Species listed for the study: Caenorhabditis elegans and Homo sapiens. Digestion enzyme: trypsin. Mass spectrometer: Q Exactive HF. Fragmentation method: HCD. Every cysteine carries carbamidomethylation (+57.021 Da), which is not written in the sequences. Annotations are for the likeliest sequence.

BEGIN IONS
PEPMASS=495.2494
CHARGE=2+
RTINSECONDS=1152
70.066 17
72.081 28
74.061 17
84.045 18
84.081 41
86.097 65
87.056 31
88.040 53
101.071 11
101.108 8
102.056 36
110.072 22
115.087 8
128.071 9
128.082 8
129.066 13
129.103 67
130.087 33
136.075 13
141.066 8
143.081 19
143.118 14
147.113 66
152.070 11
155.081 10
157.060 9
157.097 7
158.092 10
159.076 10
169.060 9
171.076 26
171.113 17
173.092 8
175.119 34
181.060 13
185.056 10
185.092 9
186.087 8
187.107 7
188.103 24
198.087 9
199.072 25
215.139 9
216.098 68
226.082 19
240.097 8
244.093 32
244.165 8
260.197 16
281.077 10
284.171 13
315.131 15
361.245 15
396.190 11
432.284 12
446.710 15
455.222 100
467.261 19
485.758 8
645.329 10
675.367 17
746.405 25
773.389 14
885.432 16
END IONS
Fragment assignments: 147.113 y1; 260.197 y2; 361.245 y3; 432.284 y4; 675.367 y6; 746.405 y7; 244.093 b2; 315.131 b3; 129.103 y1-H2O; 130.087 y1-NH3; 226.082 b2-H2O; 87.056 a1; 216.098 a2; 74.061 imm T; 84.045 imm E-H2O; 84.081 imm K-NH3; 86.097 imm L/I; 101.108 imm K; 102.056 imm E
Likeliest peptide: NEANEATLK
ID confidence: very high, 99%
Modifications: none
Precursor mass error: +1.7 ppm
Share of listed intensity explained: 45%
Bond coverage: 6 of 8
From protein: Reticulon-like protein (ret-1, G5EDI2)
Taxon: Caenorhabditis elegans
Neutral mass: 988.484 Da
Order not fixed by the main ion series: N1-E2, N4-E5